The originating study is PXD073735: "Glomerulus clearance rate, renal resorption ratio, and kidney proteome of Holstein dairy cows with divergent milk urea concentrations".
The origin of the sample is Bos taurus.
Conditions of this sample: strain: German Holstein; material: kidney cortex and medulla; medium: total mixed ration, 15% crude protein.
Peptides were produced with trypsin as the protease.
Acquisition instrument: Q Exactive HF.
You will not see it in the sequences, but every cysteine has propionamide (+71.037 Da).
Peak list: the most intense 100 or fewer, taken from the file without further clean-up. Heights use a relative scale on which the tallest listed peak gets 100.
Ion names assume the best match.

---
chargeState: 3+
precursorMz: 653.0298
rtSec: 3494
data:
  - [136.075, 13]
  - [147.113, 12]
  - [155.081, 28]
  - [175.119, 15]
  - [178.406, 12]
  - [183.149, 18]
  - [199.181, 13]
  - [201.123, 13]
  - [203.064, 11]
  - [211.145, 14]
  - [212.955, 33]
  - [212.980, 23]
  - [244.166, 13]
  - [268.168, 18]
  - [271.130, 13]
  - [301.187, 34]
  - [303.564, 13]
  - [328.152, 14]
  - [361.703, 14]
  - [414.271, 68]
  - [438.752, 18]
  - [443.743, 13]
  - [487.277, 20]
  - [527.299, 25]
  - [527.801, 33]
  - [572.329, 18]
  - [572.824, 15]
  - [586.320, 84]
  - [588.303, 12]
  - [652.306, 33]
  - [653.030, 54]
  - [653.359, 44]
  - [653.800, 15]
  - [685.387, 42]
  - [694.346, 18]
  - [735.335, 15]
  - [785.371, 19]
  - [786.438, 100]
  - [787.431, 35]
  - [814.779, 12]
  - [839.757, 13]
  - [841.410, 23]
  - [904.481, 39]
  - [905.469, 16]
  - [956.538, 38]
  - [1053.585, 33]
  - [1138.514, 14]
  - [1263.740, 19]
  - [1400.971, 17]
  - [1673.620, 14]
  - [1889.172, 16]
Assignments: 147.11 y1 +K, 244.17 y2 +P, 301.19 y3 +G, 414.27 y4 +I, 586.32 y6 +GD, 685.39 y7 +V, 786.44 y8 +T, 956.54 y10 +GI, 1053.59 y11 +P, 527.30 y11++, 1263.74 y13 +PL, 271.13 b2 +[Formyl]-EL, 328.15 b3 +G, 694.35 b6 +THK, 904.48 b8 +PL, 443.74 b8-H2O++, 653.03 parent+++, 155.08 internal PG, 183.15 internal PL-CO, 201.12 internal TV, 211.15 internal PL, 268.17 internal LPG, 653.36 parent+++ M+1
Best candidate: [Formyl]-ELGTHKPLPGITVGDIGPK
Reliability: 0.85
Molecular formula: C88H145N23O27 | Share of listed intensity explained: 60% | Bonds covered: 12 of 18 | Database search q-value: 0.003 | Protein: Peroxisomal acyl-coenzyme A oxidase 1 (ACOX1, Q3SZP5) | Residues: 211-229 | Precursor neutral mass: 1956.068 Da